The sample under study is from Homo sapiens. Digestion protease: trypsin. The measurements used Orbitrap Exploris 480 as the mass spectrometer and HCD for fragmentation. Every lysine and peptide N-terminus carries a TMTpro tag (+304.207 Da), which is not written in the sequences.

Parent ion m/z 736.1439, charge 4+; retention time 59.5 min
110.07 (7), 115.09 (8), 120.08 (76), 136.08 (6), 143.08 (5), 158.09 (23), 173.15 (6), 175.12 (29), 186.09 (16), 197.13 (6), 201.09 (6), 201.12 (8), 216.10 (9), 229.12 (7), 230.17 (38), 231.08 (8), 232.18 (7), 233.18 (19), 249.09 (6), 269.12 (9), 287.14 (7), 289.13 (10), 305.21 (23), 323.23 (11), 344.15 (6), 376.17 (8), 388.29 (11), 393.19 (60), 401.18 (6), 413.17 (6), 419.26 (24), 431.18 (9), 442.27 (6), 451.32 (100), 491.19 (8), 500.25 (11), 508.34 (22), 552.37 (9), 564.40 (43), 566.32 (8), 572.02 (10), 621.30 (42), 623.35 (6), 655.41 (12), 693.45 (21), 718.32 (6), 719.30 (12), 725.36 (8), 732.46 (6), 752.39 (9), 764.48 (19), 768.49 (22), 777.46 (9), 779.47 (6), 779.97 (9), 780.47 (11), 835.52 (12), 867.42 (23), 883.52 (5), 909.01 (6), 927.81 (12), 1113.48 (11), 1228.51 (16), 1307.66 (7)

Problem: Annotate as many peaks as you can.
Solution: 451.32 (y1 +K) | 508.34 (y2 +G) | 655.41 (y3 +F) | 768.49 (y4 +L) | 883.52 (y5 +D) | 572.02 (y9^3) | 419.26 (b1 +N) | 566.32 (b2 +F) | 623.35 (b3 +G) | 752.39 (b4 +E) | 867.42 (b5 +D) | 1113.48 (b7 +MD) | 1228.51 (b8 +D) | 725.36 (b13^3) | 401.18 (int. DER) | 120.08 (Imm-F) | 305.21 (cleaved tag)

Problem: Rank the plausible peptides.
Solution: NFGEDMDDERLKDLFGK (firm, 99%)

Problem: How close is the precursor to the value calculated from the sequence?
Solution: Taking 736.1441 as the calculated m/z, the error equals -0.3 ppm.

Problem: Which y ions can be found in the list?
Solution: y1, y2, y3, y4, y5 and y9.